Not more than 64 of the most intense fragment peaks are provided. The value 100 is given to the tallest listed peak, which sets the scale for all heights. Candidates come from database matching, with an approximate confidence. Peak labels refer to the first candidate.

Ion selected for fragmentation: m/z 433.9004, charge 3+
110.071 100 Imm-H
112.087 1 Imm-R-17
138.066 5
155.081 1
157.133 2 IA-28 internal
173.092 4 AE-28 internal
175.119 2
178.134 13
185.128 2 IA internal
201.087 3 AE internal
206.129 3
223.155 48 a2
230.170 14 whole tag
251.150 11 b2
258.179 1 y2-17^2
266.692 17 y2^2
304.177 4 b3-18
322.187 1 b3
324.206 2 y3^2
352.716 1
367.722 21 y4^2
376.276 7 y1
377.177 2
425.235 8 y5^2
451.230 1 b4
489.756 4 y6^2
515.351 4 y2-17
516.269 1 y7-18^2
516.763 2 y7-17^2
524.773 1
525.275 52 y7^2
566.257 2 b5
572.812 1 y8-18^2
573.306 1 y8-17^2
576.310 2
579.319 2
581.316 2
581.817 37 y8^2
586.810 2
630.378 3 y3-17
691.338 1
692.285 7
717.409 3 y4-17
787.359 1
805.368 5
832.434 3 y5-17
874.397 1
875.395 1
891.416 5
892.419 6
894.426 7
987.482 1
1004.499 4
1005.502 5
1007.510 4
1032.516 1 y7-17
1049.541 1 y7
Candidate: HIAEDSDRK[TMT6plex]
Confidence: near certain
Modifications: a TMT 6/10/11-plex tag on K9
Chemical formula: C51[13C]4H91N16[15N]O19
Bond coverage: 8 of 8
Protein match: Tropomyosin beta chain (Tpm2, P58774)
Position in protein: 153-161
Organism: Mus musculus
Stretches of unproven order: none

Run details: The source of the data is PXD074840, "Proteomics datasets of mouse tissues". The sample comes from Mus musculus. Conditions of this sample: strain: C57BL/6N; sex: male and female mixed in TMT set. Proteins were cut into peptides with trypsin. The instrument in this experiment was Orbitrap Exploris 240; ions were fragmented by HCD.